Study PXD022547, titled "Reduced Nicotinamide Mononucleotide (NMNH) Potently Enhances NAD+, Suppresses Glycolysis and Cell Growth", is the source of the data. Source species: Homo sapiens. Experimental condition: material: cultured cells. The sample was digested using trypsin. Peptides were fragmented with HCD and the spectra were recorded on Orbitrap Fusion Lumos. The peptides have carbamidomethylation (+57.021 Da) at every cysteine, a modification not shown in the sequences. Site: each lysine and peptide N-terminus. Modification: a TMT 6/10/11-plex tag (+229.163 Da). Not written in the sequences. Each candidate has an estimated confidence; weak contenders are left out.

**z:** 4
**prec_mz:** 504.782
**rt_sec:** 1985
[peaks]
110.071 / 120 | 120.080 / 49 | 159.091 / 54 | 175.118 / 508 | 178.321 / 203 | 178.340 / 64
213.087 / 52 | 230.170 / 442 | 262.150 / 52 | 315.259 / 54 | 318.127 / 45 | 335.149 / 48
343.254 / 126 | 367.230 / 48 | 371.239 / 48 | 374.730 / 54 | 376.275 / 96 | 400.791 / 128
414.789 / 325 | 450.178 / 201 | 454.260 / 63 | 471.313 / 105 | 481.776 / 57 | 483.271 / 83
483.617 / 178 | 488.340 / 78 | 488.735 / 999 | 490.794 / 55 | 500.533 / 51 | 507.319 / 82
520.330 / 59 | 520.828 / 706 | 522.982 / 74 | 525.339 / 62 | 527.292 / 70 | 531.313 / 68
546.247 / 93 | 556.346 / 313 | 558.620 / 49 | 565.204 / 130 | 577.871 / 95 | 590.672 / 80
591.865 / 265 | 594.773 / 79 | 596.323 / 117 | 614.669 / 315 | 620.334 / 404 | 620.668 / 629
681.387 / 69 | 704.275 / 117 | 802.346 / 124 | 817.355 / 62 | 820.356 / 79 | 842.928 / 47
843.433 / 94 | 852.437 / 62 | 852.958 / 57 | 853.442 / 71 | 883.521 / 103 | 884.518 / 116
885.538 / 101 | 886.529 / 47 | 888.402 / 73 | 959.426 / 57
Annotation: y1 +R = 175.118 | y3 +CD = 450.178 | y4 +D = 565.204 | y8^2 = 488.735 | y9^2 +N(+0.98) = 546.247 | y10^2 +P = 594.773 | y12^3 +QK = 558.620 | b1 +L = 343.254 | b2 +Q = 471.313 | b3^2 +K = 414.789 | b5^2 +PN(+0.98) = 520.828 | b6^2 +A = 556.346 | b7^2 +A = 591.865 | b10^3 +IRD = 522.982 | b12^3 +CD = 614.669 | y5-NH3 = 704.275 | y6-NH3 = 817.355 | y7-NH3 = 888.402 | y8-NH3 = 959.426 | a1 = 315.259 | internal PN(+0.98) = 213.087 | whole tag = 230.170
Hits: {"LQKPN(+0.98)AAIRDCDR": "99%"}
Chemical formula: C79[13C]8H148N24[15N]2O26S
Calculated monoisotopic mass: 2015.0988 Da
Cleavages seen: 10 of 12
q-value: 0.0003
Order not shown by the fragments: I8-R9, C11-D12